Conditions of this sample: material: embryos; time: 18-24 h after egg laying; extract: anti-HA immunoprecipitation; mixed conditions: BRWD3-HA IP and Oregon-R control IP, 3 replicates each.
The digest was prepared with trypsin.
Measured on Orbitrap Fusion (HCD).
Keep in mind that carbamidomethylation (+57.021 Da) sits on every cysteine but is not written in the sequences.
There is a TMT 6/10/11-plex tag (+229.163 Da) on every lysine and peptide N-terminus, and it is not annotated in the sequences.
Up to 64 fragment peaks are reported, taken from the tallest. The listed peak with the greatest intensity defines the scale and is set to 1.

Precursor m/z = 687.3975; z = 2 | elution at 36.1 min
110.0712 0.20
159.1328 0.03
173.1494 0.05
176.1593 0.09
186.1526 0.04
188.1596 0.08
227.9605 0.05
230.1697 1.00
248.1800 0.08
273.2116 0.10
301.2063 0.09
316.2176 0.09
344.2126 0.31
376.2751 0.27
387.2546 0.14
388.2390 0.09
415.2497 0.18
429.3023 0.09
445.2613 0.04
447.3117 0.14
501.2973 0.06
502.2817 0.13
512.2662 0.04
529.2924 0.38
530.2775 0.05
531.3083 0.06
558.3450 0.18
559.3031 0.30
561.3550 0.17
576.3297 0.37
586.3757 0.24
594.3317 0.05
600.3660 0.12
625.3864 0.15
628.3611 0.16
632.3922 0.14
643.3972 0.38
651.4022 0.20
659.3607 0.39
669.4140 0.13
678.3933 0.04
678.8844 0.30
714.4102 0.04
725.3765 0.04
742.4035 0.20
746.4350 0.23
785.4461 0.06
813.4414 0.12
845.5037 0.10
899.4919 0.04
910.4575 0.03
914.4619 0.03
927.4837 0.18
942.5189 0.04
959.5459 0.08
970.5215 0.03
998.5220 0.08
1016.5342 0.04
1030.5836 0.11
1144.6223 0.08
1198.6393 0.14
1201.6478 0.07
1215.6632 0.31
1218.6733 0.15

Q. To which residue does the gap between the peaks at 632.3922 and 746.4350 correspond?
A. The gap equals 114.0428 and corresponds to asparagine (N), which has a residue mass of 114.0429.

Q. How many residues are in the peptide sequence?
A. 9 amino acid residues.

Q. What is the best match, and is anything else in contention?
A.
#1 NANVNANAK | 0.99

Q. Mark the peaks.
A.
230.1697 intact tag
316.2176 a1
344.2126 b1
376.2751 y1
387.2546 a2
415.2497 b2
429.3023 y2-H2O
447.3117 y2
501.2973 a3
512.2662 b3-NH3
529.2924 b3
561.3550 y3
600.3660 a4
628.3611 b4
632.3922 y4
678.3933 prec-H2O++
678.8844 prec-NH3++
714.4102 a5
725.3765 b5-NH3
742.4035 b5
746.4350 y5
785.4461 a6
813.4414 b6
845.5037 y6
899.4919 a7
910.4575 b7-NH3
927.4837 b7
942.5189 y7-NH3
959.5459 y7
970.5215 a8
998.5220 b8
1030.5836 y8